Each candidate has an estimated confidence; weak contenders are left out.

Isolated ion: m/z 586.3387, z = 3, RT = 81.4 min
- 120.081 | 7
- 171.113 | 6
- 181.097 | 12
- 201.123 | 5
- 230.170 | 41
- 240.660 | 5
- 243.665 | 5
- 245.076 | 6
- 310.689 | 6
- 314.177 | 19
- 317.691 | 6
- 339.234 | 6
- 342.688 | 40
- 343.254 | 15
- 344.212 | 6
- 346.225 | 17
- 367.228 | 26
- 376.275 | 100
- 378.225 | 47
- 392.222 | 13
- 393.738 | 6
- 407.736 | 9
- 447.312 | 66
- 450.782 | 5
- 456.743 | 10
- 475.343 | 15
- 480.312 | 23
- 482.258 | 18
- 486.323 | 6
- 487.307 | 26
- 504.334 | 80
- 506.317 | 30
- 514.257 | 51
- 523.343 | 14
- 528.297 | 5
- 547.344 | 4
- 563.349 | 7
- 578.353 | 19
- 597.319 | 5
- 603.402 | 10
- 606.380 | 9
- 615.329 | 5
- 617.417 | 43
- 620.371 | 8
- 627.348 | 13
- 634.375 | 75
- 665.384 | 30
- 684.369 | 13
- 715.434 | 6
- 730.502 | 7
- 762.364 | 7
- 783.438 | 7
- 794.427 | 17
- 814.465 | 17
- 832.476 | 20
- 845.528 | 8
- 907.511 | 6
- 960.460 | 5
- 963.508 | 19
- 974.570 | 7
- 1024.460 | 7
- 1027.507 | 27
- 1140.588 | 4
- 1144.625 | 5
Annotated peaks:
376.275: y1
504.334: y2
514.257: b7 2+
617.417: y3
230.170: intact tag
342.688: b4 2+
1027.507: b7
487.307: y2-NH3
367.228: b1
480.312: b2
963.508: b7-CH4SO
314.177: b3 2+
627.348: b3
684.369: b4
392.222: b5 2+
456.743: b6 2+
620.371: b4-CH4SO
845.528: y5
783.438: b5
974.570: y6
563.349: b3-CH4SO
730.502: y4
486.323: y2-H2O
245.076: internal ED
339.234: a1
240.660: b2 2+
1140.588: b8
Proposed peptide: [+229.1629]-HLM[+15.9949]GVEDLLQK[+229.1629] (confidence 99%)
Mods: a TMT 6/10/11-plex tag on the N-terminus, oxidation on M3 and a TMT 6/10/11-plex tag on K11; Formula: C72[13C]8H135N17[15N]2O22S; Matched intensity: 53%; Bonds covered: 10 of 10; Protein: Spectrin beta chain (beta-Spec, Q00963); Protein positions: 555-565; Species: Drosophila melanogaster

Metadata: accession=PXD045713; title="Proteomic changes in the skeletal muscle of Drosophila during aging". Derived from Drosophila melanogaster. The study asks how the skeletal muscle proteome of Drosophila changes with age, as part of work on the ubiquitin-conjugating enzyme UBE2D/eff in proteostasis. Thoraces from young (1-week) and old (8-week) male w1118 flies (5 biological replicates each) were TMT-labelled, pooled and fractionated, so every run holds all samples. The sample: run type: fraction series; strain: w1118; material: thorax (skeletal muscle), male; mixed conditions: age 1 week and 8 weeks; fraction: 2. The protease used was trypsin. Spectra were recorded on Orbitrap Fusion using HCD fragmentation.